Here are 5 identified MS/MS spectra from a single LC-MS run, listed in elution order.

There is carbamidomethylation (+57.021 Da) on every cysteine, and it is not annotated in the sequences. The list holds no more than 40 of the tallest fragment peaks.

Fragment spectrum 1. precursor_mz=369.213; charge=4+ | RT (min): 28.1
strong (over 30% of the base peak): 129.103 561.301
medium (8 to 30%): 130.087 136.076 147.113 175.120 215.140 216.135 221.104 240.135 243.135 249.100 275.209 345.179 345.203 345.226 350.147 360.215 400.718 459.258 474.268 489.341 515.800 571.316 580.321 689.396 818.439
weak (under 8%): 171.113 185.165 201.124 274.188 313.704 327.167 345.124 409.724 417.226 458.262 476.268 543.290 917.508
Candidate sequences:
#1 VSKELVEKSEAVR, probability 99%
Formula: C63H112N18O22
Calculated monoisotopic mass: 1472.8199 Da
Species: Homo sapiens
Neutral mass: 1472.823 Da
Fragment annotation:
171.113 → int(AV)
175.120 → y1
215.140 → int(EL-CO)
216.135 → int(SK)
243.135 → int(EL)
274.188 → y2
327.167 → int(SKE-H2O)
345.179 → int(SKE)
345.203 → y6²⁺
345.226 → y3
400.718 → y7-H2O²⁺
409.724 → y7²⁺
458.262 → int(SKEL)
459.258 → y8²⁺
474.268 → y4
515.800 → y9²⁺
543.290 → y5-H2O
561.301 → y5
571.316 → y10-H2O²⁺
580.321 → y10²⁺
689.396 → y6
818.439 → y7
917.508 → y8

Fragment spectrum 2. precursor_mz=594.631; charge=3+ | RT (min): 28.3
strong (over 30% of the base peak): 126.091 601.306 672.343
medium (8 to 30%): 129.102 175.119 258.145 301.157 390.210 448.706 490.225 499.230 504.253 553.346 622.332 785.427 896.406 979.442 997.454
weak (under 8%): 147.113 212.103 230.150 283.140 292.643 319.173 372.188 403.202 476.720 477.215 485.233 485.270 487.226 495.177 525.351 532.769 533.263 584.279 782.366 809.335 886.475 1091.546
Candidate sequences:
#1 (ac)-KSNIHCNTIAPNAGSR, probability 99%
Formula: C72H120N26O25S
Calculated monoisotopic mass: 1780.8639 Da
Species: Homo sapiens
Neutral mass: 1780.871 Da
Fragment annotation:
175.119 → y1
212.103 → int(PN)
230.150 → a2
258.145 → b2
283.140 → int(APN)
292.643 → y6-NH3²⁺
301.157 → y6²⁺
319.173 → y3
372.188 → b3
390.210 → y4
448.706 → b7²⁺
485.270 → b4
487.226 → y5-NH3
490.225 → b8-H2O²⁺
499.230 → b8²⁺
504.253 → y5
584.279 → y6-NH3
601.306 → y6
622.332 → b5
672.343 → y7
782.366 → b6
785.427 → y8
886.475 → y9
896.406 → b7
979.442 → b8-H2O
997.454 → b8

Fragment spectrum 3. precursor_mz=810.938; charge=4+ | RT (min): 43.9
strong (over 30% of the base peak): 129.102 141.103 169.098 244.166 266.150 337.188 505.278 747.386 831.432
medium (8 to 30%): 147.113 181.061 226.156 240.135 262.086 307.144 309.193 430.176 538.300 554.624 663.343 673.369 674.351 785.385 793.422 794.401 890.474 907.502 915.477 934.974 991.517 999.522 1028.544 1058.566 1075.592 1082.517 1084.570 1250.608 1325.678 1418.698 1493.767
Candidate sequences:
#1 (carb)-KEAAKPAPAPAPAPAPAPAPAPEAPKEPAFDPK, probability 85%
Formula: C149H230N38O43
Calculated monoisotopic mass: 3239.6979 Da
Species: Homo sapiens
Neutral mass: 3239.723 Da
Fragment annotation:
129.102 → y1-H2O
141.103 → int(PA-CO)
147.113 → y1
169.098 → int(PA)
226.156 → y2-H2O
240.135 → int(APA)
244.166 → y2
266.150 → int(PAP)
337.188 → int(PAPA)
505.278 → int(PAPAPA)
538.300 → b11²⁺
554.624 → y16³⁺
663.343 → y12²⁺
674.351 → y6
747.386 → y14²⁺
785.385 → y7-H2O
831.432 → y16²⁺
890.474 → b9-NH3
907.502 → b9
915.477 → y18²⁺
999.522 → y20²⁺
1028.544 → y9
1058.566 → b11-NH3
1075.592 → b11
1325.678 → y12
1493.767 → y14

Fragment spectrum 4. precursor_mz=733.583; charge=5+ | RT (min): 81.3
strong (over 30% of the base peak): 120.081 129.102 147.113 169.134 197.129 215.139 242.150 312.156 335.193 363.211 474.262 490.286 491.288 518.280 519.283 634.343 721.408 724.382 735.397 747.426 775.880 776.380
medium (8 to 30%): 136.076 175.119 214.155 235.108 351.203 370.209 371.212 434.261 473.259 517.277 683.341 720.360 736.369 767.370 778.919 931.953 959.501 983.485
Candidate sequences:
#1 DKGTM(ox)LGKIEFEGQPVDFVDPNKQNLIAEVSTK, probability 90%
Formula: C161H259N41O54S
Calculated monoisotopic mass: 3662.8502 Da
Species: Homo sapiens
Neutral mass: 3662.879 Da
Fragment annotation:
120.081 → imm F
129.102 → y1-H2O
147.113 → y1
312.156 → int(PVD)
335.193 → y3
434.261 → y4
634.343 → y6
683.341 → b12²⁺
721.408 → y13²⁺
747.426 → y7
767.370 → b14-NH3²⁺
775.880 → b14²⁺
776.380 → b14²⁺ isotope
778.919 → y14²⁺
959.501 → y17²⁺

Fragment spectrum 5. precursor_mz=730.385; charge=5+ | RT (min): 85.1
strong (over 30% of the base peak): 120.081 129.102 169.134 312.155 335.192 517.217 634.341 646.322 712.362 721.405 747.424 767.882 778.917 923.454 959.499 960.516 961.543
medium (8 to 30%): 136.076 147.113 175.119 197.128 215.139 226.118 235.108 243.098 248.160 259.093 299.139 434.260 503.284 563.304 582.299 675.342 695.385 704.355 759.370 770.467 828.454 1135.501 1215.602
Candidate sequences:
#1 DKGTMLGKIEFEGQPVDFVDPNKQNLIAEVSTK, probability 90%
Formula: C161H259N41O53S
Calculated monoisotopic mass: 3646.8553 Da
Species: Homo sapiens
Neutral mass: 3646.889 Da
Fragment annotation:
120.081 → imm F
129.102 → y1-H2O
147.113 → y1
169.134 → int(PV-CO)
197.128 → int(PV)
226.118 → b2-H2O
248.160 → y2
312.155 → int(PVD)
335.192 → y3
434.260 → y4
563.304 → y5
582.299 → int(PNKQN)
634.341 → y6
646.322 → b6
675.342 → b12²⁺
695.385 → int(PNKQNL)
721.405 → y13²⁺
747.424 → y7
759.370 → b14-NH3²⁺
767.882 → b14²⁺
778.917 → y14²⁺
828.454 → y15²⁺
923.454 → b17²⁺
959.499 → y17²⁺

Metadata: The biological material was derived from Homo sapiens. Sample conditions: clinical group: histologically normal; time: fetal; material: liver; extract: basic reversed-phase peptide fractionation; method: basic reversed-phase fractionation, LTQ Orbitrap Elite; fraction: 32. Peptides were generated by digestion with trypsin. These are HCD spectra.